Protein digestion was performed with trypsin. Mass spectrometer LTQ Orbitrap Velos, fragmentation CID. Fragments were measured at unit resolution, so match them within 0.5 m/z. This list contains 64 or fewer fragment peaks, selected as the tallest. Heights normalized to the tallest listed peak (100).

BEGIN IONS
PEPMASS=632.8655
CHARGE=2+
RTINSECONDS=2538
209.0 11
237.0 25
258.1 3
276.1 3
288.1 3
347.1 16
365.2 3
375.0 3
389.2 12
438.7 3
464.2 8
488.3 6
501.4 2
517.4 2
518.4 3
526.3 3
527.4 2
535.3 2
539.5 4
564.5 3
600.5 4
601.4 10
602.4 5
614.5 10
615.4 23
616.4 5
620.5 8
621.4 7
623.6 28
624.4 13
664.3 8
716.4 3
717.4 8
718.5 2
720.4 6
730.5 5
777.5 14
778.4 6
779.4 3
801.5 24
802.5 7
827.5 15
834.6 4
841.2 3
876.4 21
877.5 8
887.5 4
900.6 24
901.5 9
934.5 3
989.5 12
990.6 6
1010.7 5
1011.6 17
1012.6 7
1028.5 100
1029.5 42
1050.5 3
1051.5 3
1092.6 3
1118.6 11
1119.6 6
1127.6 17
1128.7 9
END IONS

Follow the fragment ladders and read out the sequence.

Charge 2+ and m/z 632.8655 put the neutral mass of the precursor at 1263.716 Da.

y ladder as read from the C-terminus, with water plus a proton (19.018) as the base:
y2 276.1: +257.1 = a gap that could be A + W, or E + K/Q, or R + T
y3 389.2: +113.1 = L/I
y4 488.3: +99.1 = V
y5 601.4: +113.1 = L/I
y6 730.5: +129.1 = E
y7 801.5: +71.0 = A
y8 900.6: +99.1 = V
y9 1028.5: +127.9 = K/Q
y10 1127.6: +99.1 = V
Interval from the last y ion to the full peptide (MH+): 137.1 = H

b series, read from the N-terminus, beginning at a proton (1.007):
b2 237.0: +236.0 = a gap that could be H + V
b3 365.2: +128.2 = K/Q
b4 464.2: +99.0 = V
b5 535.3: +71.1 = A
b6 664.3: +129.0 = E
b7 777.5: +113.2 = L/I
b8 876.4: +98.9 = V
b9 989.5: +113.1 = L/I
b10 1118.6: +129.1 = E
Gap between the last b ion and the whole peptide (MH+, less water): 128.1 = K/Q

The match is HVQVAEIVLEK (calculated mass 1263.719 Da). The masses do not tell L from I or K from Q, so that choice is not read from the ladders.

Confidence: 0.99
Marked peaks: 276.1 [y2] | 389.2 [y3] | 488.3 [y4] | 601.4 [y5] | 730.5 [y6] | 801.5 [y7] | 900.6 [y8] | 1028.5 [y9] | 1127.6 [y10] | 564.5 [y10++] | 237.0 [b2] | 365.2 [b3] | 464.2 [b4] | 535.3 [b5] | 664.3 [b6] | 777.5 [b7] | 876.4 [b8] | 989.5 [b9] | 1118.6 [b10] | 258.1 [y2-H2O] | 1011.6 [y9-NH3] | 347.1 [b3-H2O] | 517.4 [b5-H2O] | 209.0 [a2] | 623.6 [prec-H2O++] | 602.4 [y5 iso1] | 778.4 [b7 iso1] | 802.5 [y7 iso1] | 877.5 [b8 iso1] | 901.5 [y8 iso1] | 990.6 [b9 iso1] | 1012.6 [y9-NH3 iso1] | 1029.5 [y9 iso1] | 1119.6 [b10 iso1] | 1128.7 [y10 iso1]